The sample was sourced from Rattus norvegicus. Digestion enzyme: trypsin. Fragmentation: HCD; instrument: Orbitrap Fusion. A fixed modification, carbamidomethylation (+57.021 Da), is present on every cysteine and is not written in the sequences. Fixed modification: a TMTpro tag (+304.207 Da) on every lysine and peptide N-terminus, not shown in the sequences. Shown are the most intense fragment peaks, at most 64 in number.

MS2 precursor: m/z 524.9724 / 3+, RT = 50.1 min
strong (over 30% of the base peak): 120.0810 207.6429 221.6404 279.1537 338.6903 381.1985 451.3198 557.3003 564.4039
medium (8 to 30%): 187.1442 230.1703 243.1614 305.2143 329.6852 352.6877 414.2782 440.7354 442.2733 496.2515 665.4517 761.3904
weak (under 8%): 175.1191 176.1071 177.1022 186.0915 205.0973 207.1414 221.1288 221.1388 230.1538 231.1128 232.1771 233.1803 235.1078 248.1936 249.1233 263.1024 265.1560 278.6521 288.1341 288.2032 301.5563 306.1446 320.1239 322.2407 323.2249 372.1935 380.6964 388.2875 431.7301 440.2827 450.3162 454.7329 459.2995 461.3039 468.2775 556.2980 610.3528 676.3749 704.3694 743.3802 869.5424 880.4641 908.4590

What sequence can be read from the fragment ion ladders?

Precursor at m/z 524.9724 and 3+, hence neutral mass 1571.895 Da.

y series | from C-terminus | start H2O + H+ (19.018):
y1 451.3198: +432.3020 = K(+304.21)
y2 564.4039: +113.0841 = L/I
y3 665.4517: +101.0478 = T
y5 869.5424: +204.0907 = a gap (could be F + G, in either order)
Step from the final y ion to the whole peptide (MH+): 703.36 = a stretch of undetermined residues

b series, reading in from the N-terminus, initial value a proton (1.007):
b1 442.2733: +441.2660 = H with the terminal +304.21
b2 557.3003: +115.0270 = D
b3 704.3694: +147.0691 = F
b4 761.3904: +57.0210 = G
b5 908.4590: +147.0686 = F
Gap from the last b ion to MH+ - H2O: 646.43 = a stretch of undetermined residues

Match: HDFGFTIK, calculated mass 1571.896 Da. The masses do not tell L from I, so that choice is not read from the ladders.

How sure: very high
Fragment ions: 120.08 is immonium F, 177.10 is int FG-CO, 205.10 is int FG, 221.13 is int FT-CO, 221.64 is b1^2, 231.11 is int FT-H2O, 235.11 is int DF-CO, 249.12 is int FT, 263.10 is int DF, 279.15 is b2^2, 288.13 is int GFT-H2O, 305.21 is cleaved tag, 306.14 is int GFT, 320.12 is int DFG, 352.69 is b3^2, 372.19 is b4-H2O^2, 381.20 is b4^2, 414.28 is a1, 442.27 is b1, 451.32 is y1, 454.73 is b5^2, 496.25 is b6-H2O^2, 557.30 is b2, 564.40 is y2, 665.45 is y3, 676.37 is a3, 704.37 is b3, 743.38 is b4-H2O, 761.39 is b4, 869.54 is y5, 880.46 is a5, 908.46 is b5